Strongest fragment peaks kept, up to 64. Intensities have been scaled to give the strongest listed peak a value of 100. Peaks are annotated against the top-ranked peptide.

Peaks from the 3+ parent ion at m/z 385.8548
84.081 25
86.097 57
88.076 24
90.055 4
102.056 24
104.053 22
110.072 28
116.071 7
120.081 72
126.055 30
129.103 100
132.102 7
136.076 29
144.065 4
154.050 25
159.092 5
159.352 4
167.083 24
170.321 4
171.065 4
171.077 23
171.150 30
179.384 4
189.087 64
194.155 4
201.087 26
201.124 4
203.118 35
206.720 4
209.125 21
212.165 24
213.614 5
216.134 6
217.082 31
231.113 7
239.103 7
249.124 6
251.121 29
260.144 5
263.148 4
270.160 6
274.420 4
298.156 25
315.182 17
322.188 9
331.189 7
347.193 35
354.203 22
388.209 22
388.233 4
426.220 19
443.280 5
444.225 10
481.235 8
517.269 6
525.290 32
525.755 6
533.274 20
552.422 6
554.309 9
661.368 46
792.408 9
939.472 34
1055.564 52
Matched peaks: 90.055 y_1; 347.193 y_3; 533.274 y_4; 661.368 y_5; 331.189 y_5++; 792.408 y_6; 939.472 y_7; 217.082 b_2; 201.087 y_2-H2O; 525.755 y_8-H2O++; 189.087 a_2; 443.280 int(KWK); 444.225 int(WKE); 84.081 Imm-K-NH3; 102.056 Imm-E; 104.053 Imm-M; 120.081 Imm-F; 159.092 Imm-W
Likeliest peptide: SEFMKWKEA
Confidence: confident
Modifications: none | Formula: C53H78N12O15S | Calculated monoisotopic mass: 1154.5430 Da | Mass error: -0.4 ppm | Backbone bonds with an ion: 6 of 8 | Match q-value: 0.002 | Protein's organism: Homo sapiens

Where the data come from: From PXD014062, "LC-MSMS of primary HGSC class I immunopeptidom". The sample comes from Homo sapiens. Sample conditions: material: ovarian tumor tissue; clinical group: high-grade serous ovarian carcinoma; extract: MHC class I immunoprecipitated peptides (W6/32). The peptides under study were measured in the absence of a protease digestion step. Tandem mass spectra were obtained on Q Exactive HF.